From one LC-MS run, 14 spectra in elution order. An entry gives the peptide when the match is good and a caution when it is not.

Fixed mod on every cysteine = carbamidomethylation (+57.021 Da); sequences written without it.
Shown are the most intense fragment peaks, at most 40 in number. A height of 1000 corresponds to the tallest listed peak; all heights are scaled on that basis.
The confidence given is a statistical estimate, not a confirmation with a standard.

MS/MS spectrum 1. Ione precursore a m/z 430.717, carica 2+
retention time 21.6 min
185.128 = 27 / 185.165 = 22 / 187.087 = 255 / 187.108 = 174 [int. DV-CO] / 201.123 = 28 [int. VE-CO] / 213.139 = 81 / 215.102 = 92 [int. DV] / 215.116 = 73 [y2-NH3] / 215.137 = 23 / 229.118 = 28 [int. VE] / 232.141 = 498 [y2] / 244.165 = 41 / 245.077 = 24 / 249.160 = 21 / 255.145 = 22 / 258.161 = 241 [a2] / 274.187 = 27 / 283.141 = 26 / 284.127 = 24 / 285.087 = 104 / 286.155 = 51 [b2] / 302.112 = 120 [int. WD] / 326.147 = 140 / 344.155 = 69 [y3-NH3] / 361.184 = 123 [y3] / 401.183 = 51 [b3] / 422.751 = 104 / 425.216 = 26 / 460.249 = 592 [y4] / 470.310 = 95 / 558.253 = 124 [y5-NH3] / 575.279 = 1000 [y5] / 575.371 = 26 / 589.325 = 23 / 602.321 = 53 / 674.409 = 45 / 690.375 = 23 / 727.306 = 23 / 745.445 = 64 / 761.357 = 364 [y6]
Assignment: VWDVEGR
Confidence: confident
Alternatives: none found
Mods: none
Elemental formula: C38H57N11O12
Bond coverage: 5 of 6
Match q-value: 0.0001

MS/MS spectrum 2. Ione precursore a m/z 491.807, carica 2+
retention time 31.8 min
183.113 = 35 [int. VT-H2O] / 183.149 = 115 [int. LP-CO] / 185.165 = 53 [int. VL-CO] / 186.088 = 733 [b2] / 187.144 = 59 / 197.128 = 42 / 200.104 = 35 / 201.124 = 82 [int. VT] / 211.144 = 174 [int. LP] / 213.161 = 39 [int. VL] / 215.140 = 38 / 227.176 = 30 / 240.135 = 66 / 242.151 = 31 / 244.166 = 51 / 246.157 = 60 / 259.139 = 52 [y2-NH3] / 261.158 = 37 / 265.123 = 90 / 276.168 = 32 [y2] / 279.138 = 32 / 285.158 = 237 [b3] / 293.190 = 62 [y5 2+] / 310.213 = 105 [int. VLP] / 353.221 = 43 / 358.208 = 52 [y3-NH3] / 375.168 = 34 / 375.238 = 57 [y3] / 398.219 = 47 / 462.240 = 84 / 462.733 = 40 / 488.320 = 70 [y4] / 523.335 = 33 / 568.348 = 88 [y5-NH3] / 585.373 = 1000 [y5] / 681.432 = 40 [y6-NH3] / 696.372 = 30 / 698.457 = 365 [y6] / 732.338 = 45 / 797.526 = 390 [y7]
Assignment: GQVLPLVTR
Confidence: confident
Alternatives: none found
Mods: none
Elemental formula: C44H79N13O12
Bond coverage: 6 of 8
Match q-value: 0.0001

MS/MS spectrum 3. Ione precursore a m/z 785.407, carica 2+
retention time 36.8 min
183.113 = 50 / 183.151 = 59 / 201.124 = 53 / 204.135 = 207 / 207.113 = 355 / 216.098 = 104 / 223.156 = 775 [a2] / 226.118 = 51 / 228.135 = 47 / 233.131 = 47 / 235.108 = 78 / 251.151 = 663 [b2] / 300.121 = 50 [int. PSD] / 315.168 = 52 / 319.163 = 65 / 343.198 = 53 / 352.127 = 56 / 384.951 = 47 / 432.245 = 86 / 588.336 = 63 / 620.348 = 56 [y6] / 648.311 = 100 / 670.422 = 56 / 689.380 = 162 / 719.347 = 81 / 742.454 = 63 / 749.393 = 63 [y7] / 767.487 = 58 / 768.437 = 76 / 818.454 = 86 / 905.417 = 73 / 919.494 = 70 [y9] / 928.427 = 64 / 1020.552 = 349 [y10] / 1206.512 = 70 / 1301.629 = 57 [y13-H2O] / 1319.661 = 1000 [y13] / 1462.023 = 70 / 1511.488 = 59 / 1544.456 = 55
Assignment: HLPSDTGIEVAFAGR
Confidence: probable
Alternatives: none found
Mods: none
Elemental formula: C69H108N20O22
Bond coverage: 5 of 14
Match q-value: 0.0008

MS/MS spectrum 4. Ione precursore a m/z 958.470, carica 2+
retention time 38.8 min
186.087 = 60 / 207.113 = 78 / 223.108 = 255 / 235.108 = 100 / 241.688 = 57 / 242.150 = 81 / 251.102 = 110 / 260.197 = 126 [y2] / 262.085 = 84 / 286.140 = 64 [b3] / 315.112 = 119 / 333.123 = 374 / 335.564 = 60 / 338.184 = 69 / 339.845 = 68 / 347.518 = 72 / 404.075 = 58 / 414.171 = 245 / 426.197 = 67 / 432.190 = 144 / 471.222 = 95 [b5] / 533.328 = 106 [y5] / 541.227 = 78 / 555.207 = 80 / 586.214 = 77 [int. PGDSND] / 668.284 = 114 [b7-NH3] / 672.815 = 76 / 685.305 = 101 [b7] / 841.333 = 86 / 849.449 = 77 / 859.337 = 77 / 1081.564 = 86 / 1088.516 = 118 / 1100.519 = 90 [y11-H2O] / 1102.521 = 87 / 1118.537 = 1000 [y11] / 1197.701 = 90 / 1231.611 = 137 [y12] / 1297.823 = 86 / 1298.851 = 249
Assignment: LGDNADVIPGDSNDSSVLK
Confidence: probable
Alternatives: none found
Mods: none
Elemental formula: C79H130N22O33
Bond coverage: 6 of 18
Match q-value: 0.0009

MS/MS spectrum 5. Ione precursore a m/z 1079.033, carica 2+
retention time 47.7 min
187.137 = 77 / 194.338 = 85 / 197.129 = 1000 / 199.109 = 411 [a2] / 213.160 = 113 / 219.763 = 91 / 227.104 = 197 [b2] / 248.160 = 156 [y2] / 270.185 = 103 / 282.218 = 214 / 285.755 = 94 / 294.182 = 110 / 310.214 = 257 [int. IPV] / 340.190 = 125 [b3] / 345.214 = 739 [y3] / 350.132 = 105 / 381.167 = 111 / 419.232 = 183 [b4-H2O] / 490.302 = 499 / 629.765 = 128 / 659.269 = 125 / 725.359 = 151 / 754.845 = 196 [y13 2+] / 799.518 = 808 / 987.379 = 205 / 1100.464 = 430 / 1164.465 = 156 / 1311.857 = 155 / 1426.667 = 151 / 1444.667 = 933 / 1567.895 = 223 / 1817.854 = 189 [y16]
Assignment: EPIPVIPTCHYM[+15.9949]MGGIPTK
Confidence: possible
Alternatives: EPIPVIPTCHYMM[+15.9949]GGIPTK (unlikely)

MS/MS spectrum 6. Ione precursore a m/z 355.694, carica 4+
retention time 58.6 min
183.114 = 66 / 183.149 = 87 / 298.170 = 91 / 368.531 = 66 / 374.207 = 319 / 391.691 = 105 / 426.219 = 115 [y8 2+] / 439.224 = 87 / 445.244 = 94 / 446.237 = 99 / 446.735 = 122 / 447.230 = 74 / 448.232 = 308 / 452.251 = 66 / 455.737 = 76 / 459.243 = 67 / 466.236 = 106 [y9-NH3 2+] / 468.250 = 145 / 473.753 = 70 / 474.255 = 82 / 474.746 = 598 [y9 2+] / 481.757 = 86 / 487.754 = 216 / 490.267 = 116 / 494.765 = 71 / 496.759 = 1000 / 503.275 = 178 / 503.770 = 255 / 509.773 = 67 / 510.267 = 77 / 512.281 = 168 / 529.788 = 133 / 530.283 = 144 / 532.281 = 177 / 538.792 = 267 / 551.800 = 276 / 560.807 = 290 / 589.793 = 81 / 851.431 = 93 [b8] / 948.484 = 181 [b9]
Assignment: LMNLPAPNPEAPR
Confidence: likely
Alternatives: none found

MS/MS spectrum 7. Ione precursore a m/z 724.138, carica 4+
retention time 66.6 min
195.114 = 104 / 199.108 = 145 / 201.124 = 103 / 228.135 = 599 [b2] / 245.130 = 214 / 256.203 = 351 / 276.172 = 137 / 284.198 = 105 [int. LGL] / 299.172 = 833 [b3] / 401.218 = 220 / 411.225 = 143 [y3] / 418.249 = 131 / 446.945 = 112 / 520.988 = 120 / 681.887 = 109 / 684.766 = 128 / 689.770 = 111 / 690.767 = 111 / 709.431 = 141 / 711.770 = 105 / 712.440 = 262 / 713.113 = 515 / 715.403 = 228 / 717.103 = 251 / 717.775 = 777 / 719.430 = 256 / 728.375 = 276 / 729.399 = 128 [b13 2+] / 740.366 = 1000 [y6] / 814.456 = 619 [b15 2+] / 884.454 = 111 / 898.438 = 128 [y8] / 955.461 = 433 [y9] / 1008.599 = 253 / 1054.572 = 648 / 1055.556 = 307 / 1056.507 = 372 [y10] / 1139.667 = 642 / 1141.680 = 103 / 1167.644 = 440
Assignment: INAFKPTADRPFVLGLPTGGTPMTTYK
Confidence: probable
Alternatives: none found
Mods: none
Elemental formula: C133H209N33O37S
Bond coverage: 9 of 26
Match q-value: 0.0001

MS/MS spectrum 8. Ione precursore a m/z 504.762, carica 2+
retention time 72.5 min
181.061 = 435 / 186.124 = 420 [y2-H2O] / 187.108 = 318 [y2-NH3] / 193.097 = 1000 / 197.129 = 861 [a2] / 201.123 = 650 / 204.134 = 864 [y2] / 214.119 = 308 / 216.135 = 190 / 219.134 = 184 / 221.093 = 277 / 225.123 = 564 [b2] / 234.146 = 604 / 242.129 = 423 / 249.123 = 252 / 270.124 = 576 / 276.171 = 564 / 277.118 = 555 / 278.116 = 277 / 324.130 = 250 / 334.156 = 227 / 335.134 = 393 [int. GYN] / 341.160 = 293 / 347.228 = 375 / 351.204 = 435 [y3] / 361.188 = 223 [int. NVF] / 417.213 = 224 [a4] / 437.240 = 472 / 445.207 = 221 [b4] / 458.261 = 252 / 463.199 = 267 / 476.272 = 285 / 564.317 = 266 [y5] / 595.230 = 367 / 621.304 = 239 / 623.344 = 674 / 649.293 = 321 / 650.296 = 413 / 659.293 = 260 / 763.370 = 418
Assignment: [-17.0265]-QLGYNVFKG
Confidence: confident
Alternatives: none found
Mods: cyclisation to pyroglutamate on the N-terminus
Elemental formula: C48H69N11O13
Bond coverage: 4 of 8
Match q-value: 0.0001

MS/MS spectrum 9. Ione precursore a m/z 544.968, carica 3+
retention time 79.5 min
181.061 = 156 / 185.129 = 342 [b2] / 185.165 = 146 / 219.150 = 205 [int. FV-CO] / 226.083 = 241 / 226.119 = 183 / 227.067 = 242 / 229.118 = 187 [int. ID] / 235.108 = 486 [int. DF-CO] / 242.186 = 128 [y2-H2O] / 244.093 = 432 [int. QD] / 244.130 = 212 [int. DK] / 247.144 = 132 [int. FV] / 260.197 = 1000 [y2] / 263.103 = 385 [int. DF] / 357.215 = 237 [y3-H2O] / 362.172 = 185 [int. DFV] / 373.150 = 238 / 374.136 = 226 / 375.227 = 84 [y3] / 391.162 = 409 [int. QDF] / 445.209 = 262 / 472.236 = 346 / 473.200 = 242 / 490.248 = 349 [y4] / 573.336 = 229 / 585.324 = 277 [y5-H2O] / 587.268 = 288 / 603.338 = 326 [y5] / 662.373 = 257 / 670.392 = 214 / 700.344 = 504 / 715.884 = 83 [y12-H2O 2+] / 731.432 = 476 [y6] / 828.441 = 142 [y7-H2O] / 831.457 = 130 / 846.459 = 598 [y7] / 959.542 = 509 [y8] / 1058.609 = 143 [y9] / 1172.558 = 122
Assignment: ALQDFVIDKIDDLK
Confidence: confident
Alternatives: none found
Mods: none
Elemental formula: C74H121N17O24
Bond coverage: 9 of 13
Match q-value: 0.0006

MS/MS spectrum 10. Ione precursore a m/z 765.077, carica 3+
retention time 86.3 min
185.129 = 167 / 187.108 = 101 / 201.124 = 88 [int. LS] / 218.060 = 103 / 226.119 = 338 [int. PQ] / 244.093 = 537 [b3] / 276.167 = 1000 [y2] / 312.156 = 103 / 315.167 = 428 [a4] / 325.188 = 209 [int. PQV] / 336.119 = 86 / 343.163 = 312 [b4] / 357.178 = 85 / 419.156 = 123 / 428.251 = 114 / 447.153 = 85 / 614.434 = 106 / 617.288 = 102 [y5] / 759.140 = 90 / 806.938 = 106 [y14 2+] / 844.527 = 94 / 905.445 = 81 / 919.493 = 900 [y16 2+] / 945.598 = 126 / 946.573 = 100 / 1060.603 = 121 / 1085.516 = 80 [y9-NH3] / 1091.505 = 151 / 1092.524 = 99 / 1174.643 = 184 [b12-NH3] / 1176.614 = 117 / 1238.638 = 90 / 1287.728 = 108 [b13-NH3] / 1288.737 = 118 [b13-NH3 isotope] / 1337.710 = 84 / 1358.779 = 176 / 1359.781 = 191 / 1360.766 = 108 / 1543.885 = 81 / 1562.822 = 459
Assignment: AGDVIPQVVNVVLSERPEDTR
Confidence: probable
Alternatives: none found
Mods: none
Elemental formula: C98H165N29O34
Bond coverage: 6 of 20
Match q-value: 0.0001

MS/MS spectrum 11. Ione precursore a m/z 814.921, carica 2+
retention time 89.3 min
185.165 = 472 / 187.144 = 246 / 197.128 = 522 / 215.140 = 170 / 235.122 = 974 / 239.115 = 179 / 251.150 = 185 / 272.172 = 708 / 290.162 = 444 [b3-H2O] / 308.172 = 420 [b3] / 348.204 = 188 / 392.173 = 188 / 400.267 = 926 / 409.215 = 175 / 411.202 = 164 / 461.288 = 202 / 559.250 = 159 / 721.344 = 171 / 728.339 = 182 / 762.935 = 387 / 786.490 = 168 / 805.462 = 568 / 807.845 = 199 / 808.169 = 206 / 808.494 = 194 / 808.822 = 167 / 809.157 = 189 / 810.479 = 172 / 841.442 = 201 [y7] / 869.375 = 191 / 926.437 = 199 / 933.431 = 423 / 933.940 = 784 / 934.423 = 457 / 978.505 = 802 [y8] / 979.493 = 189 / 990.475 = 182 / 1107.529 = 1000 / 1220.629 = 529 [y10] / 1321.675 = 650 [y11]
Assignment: GIHTLEHLFAGFMR
Confidence: probable
Alternatives: none found
Mods: none
Elemental formula: C75H113N21O18S
Bond coverage: 4 of 13
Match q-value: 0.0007

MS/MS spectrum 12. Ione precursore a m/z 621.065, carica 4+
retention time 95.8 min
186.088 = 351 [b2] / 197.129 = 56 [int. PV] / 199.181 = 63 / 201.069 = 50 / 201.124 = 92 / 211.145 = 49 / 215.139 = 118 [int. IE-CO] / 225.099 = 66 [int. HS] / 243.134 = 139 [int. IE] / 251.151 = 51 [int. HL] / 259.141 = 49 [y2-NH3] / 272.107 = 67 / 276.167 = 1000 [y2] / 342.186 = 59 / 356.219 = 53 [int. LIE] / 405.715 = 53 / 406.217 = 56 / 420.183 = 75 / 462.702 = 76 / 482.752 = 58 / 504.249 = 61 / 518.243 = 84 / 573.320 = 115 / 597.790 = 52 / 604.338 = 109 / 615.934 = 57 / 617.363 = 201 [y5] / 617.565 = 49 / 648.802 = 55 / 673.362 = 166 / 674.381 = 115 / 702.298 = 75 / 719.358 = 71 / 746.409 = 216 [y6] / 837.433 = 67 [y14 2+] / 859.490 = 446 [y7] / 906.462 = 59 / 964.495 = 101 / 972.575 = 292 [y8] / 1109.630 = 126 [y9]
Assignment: GQMSAPVHSSFGWHLIELLDTR
Confidence: probable
Alternatives: none found
Mods: none
Elemental formula: C111H169N31O32S
Bond coverage: 8 of 21
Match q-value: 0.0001

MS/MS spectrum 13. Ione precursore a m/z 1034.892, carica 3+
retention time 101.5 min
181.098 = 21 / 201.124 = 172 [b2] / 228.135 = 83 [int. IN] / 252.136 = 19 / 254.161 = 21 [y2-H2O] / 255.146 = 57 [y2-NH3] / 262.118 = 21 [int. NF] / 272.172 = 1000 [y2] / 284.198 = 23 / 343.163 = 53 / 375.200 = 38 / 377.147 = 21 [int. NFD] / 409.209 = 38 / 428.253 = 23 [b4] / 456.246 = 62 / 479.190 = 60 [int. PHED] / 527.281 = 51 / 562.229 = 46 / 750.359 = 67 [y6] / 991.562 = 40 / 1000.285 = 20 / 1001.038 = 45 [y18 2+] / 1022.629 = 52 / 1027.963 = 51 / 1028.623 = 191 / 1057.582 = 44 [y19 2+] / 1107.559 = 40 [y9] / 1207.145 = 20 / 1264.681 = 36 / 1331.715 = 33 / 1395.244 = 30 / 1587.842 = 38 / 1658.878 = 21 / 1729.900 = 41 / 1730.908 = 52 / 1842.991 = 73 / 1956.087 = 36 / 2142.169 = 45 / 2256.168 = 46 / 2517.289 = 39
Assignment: TVINFDNAIIAAGSRPIQLPFIPHEDPR selected as M+1
Confidence: probable
Alternatives: TVINFDNAIIAAGSRPIELPFIPHEDPR (unlikely)
Mods: none
Elemental formula: C141H221N39O40
Bond coverage: 7 of 27

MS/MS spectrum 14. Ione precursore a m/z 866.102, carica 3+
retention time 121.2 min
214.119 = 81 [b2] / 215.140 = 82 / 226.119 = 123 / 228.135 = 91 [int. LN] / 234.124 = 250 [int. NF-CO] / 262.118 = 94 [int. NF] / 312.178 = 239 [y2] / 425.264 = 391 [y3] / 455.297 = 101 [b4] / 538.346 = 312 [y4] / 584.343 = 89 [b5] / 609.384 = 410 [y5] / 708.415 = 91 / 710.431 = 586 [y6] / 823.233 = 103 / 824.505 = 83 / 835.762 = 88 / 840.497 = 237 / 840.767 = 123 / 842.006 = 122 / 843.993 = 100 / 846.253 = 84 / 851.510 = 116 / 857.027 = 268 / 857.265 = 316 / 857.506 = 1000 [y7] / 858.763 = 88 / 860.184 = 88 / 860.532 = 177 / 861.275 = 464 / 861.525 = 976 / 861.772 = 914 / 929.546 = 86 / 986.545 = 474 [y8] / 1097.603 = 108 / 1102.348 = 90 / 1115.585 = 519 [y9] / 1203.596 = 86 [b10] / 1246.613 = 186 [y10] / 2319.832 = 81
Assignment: VNKLELNYDNFMEEFTAILHR
Confidence: confident
Alternatives: none found
Mods: none
Elemental formula: C117H178N30O35S
Bond coverage: 13 of 20
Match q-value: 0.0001

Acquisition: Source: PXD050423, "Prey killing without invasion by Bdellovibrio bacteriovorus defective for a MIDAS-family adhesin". Proteolysis: trypsin. The measurements used Q Exactive as the mass spectrometer and HCD for fragmentation.